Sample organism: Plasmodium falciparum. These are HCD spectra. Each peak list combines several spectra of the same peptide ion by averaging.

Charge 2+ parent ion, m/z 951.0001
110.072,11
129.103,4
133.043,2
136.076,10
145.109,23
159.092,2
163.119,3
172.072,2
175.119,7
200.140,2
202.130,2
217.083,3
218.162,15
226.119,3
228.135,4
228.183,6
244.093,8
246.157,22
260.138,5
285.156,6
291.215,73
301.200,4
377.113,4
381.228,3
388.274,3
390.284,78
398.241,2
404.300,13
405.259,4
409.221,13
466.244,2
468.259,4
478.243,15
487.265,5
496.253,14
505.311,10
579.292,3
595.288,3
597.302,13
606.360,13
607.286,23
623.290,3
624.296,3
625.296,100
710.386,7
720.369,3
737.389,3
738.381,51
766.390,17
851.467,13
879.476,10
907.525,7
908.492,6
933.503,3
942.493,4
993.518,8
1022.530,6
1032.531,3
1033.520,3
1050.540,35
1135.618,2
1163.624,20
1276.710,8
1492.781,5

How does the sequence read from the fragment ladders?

Since the precursor at m/z 951.0001 has charge 2+, its neutral mass is 1899.986 Da.

y ladder from the C-terminus, baseline water + proton = 19.018:
y1 291.215: +272.197 = K(+144.10)
y2 390.284: +99.069 = V
y3 505.311: +115.027 = D
y4 606.360: +101.049 = T
y(n) 766.390: +160.030 = a gap consistent with C + G
y(n) 879.476: +113.086 = L/I
y(n) 993.518: +114.042 = N
y(n) 1050.540: +57.022 = G
y(n) 1163.624: +113.084 = L/I
y(n) 1276.710: +113.086 = L/I
y(n) 1492.781: +216.071 = a gap consistent with D + T, or E + S
Going from the last y ion to the whole peptide (MH+): 408.21 = a gap consistent with T + Y, after taking off the terminal +144.10

b series read N-terminus first; origin at a proton (1.007):
b1 246.157: +245.150 = T with the terminal +144.10
b2 409.221: +163.064 = Y
b3 496.253: +87.032 = S
b4 625.296: +129.043 = E
b5 738.381: +113.085 = L/I
b6 851.467: +113.086 = L/I
b7 908.492: +57.025 = G
b8 1022.530: +114.038 = N
b9 1135.618: +113.088 = L/I

That gives [iTRAQ4plex]-TYSELLGNL<gap 160.030>TDVK[iTRAQ4plex]; these steps do not settle the rest. L is written for L/I.

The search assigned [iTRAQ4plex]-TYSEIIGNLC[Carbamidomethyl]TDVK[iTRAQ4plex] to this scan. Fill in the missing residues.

C[Carbamidomethyl] accounts for the 160.030 gap (calc. 160.031).
Whole peptide: calculated 1899.986 Da, measured 1899.986.

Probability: 0.99
Peak labels: 291.22 is y1; 390.28 is y2; 505.31 is y3; 606.36 is y4; 766.39 is y5; 879.48 is y6; 993.52 is y7; 1050.54 is y8; 1163.62 is y9; 1276.71 is y10; 1492.78 is y12; 246.16 is b1; 409.22 is b2; 496.25 is b3; 625.30 is b4; 738.38 is b5; 851.47 is b6; 908.49 is b7; 1022.53 is b8; 1135.62 is b9; 1032.53 is y8-H2O; 1033.52 is y8-NH3; 478.24 is b3-H2O; 607.29 is b4-H2O; 720.37 is b5-H2O; 218.16 is a1; 381.23 is a2; 468.26 is a3; 597.30 is a4; 710.39 is a5; 942.49 is p-NH3++; 172.07 is internal-GN; 200.14 is internal-NL-CO; 217.08 is internal-SE; 228.14 is internal-NL; 285.16 is internal-IGN; 377.11 is internal-C[Carbamidomethyl]TD; 398.24 is internal-IIGN; 133.04 is imm C(cam); 136.08 is imm Y; 145.11 is whole tag